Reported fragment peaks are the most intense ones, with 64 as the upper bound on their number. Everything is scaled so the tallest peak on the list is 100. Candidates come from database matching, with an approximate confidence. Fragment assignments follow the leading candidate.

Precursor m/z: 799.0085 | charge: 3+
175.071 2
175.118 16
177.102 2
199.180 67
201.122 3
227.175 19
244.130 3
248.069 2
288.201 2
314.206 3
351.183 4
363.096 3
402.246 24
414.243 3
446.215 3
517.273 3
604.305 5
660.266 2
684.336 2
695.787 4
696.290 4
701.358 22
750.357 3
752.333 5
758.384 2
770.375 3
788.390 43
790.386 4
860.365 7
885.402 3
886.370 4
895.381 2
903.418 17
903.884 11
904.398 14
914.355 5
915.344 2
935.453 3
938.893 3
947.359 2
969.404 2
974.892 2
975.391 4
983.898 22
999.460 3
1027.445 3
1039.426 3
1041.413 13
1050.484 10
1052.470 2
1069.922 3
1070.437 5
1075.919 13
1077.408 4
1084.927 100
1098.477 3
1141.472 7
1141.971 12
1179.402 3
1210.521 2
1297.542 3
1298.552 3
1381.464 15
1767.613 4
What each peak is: 175.12 = y1 +R; 288.20 = y2 +L; 402.25 = y3 +N; 517.27 = y4 +D; 604.31 = y5 +S; 701.36 = y6 +P; 351.18 = y6++; 788.39 = y7 +S; 903.42 = y8 +D; 1050.48 = y9 +F; 1210.52 = y10 +C[+57.0215]; 1297.54 = y11 +S; 860.37 = y15++; 903.88 = y16++ +S; 983.90 = y17++ +C[+57.0215]; 1041.41 = y18++ +D; 1084.93 = y19++ +S; 1141.47 = y20++ +I; 227.18 = b2 +LI; 314.21 = b3 +S; 914.36 = b8; 1027.45 = b9 +I; 1098.48 = b10 +A; 684.34 = y6-NH3; 770.38 = y7-H2O; 885.40 = y8-H2O; 974.89 = y17-H2O++; 975.39 = y17-NH3++; 1075.92 = y19-H2O++; 199.18 = a2; 175.07 = SS internal; 201.12 = IS internal; 248.07 = C[+57.0215]S internal; 363.10 = SDC[+57.0215] internal; 1141.97 = y20++ iso1; 1298.55 = y11 iso1
Candidate sequences: {"LISDC[+57.0215]SSEIASC[+57.0215]FDSPSDNLR and a sodium ion in place of a proton (+21.982 Da), position not fixed by the fragments": "90%"}

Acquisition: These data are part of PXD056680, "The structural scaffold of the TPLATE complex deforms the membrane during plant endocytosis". The sample was taken from Arabidopsis thaliana. Digestion was done with trypsin.